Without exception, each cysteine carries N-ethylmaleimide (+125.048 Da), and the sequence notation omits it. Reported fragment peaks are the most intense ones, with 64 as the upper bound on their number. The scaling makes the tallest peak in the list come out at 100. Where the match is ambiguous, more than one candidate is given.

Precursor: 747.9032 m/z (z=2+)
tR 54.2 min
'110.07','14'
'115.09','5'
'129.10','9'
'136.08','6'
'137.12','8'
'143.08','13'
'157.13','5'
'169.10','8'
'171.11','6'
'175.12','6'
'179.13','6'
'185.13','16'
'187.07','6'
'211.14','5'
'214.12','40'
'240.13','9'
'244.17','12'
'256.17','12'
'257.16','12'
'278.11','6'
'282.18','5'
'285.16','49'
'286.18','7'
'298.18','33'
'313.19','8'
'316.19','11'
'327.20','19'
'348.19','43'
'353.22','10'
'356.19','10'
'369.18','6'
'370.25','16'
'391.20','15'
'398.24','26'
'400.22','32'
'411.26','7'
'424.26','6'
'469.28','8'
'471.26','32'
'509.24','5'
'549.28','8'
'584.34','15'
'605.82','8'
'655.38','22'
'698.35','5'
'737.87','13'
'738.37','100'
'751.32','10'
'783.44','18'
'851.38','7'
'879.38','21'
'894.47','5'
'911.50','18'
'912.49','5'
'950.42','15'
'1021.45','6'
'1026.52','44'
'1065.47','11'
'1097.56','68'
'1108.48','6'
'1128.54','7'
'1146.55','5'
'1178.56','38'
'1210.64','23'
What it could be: {"AAAALADQQALASQR[Label:13C(6)15N(4)]": "99%"}
Mass error: +6.2 ppm
Matched intensity: 51%
Bonds covered: 13 of 14
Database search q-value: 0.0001
From protein: Tondu-domain-containing growth inhibitor, isoform A (Tgi, Q9VU85)
Protein positions: 85-99
Taxon: Drosophila melanogaster
Identified fragments:
'110.07','14' "?"
'115.09','5' "a2"
'129.10','9' "?"
'136.08','6' "?"
'137.12','8' "?"
'143.08','13' "b2"
'157.13','5' "?"
'169.10','8' "?"
'171.11','6' "?"
'175.12','6' "?"
'179.13','6' "?"
'185.13','16' "y1"
'187.07','6' "AD internal"
'211.14','5' "?"
'214.12','40' "b3"
'240.13','9' "?"
'244.17','12' "?"
'256.17','12' "AAL internal"
'257.16','12' "a4"
'278.11','6' "?"
'282.18','5' "?"
'285.16','49' "b4"
'286.18','7' "?"
'298.18','33' "?"
'313.19','8' "y2"
'316.19','11' "?"
'327.20','19' "AAAL internal"
'348.19','43' "?"
'353.22','10' "?"
'356.19','10' "?"
'369.18','6' "?"
'370.25','16' "a5"
'391.20','15' "?"
'398.24','26' "b5"
'400.22','32' "y3"
'411.26','7' "?"
'424.26','6' "?"
'469.28','8' "b6"
'471.26','32' "y4"
'509.24','5' "?"
'549.28','8' "y10 2+"
'584.34','15' "y5"
'605.82','8' "y11 2+"
'655.38','22' "y6"
'698.35','5' "?"
'737.87','13' "?"
'738.37','100' "?"
'751.32','10' "?"
'783.44','18' "y7"
'851.38','7' "?"
'879.38','21' "?"
'894.47','5' "y8-NH3"
'911.50','18' "y8"
'912.49','5' "?"
'950.42','15' "?"
'1021.45','6' "?"
'1026.52','44' "y9"
'1065.47','11' "?"
'1097.56','68' "y10"
'1108.48','6' "?"
'1128.54','7' "?"
'1146.55','5' "?"
'1178.56','38' "?"
'1210.64','23' "y11"

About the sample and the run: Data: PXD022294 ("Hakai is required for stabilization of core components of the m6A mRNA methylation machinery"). Taxonomy: Drosophila melanogaster. The sample: strain: S2R+; material: cells; silac mix: Hakai knockdown (heavy) vs lacZ control knockdown (light), forward. The digesting enzyme was trypsin. Instrument: Q Exactive Plus, HCD.